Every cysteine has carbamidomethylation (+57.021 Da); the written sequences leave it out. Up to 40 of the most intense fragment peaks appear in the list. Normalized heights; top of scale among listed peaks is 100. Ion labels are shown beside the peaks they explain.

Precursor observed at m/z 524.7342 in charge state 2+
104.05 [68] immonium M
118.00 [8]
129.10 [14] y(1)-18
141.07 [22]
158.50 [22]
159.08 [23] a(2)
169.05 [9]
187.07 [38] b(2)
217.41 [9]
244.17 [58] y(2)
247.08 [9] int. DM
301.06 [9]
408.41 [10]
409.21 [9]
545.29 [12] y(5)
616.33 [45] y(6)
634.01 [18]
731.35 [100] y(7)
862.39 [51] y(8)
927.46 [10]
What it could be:
1. ADMDAETAPK (confident)
Modifications: none; Formula: C42H69N11O18S; Monoisotopic mass: 1047.4543 Da; Precursor mass error: -0.4 ppm; Explained intensity: 77%; Bonds covered: 5 of 9; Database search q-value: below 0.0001; Source protein: Probable transcriptional regulatory protein YebC (yebC, P67176)

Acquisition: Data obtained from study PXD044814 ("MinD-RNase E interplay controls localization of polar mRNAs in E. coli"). The sample derives from Escherichia coli. Experimental condition: strain: chi1488 (minicell-producing); material: minicells (cell poles); extract: anti-GFP pull-down of MS2-GFP-bound RNA, on-bead tryptic digest. Digestion: trypsin. Instrument used: Q Exactive Plus. Fragment peaks have been charge-reduced to 1+ wherever their charge could be determined.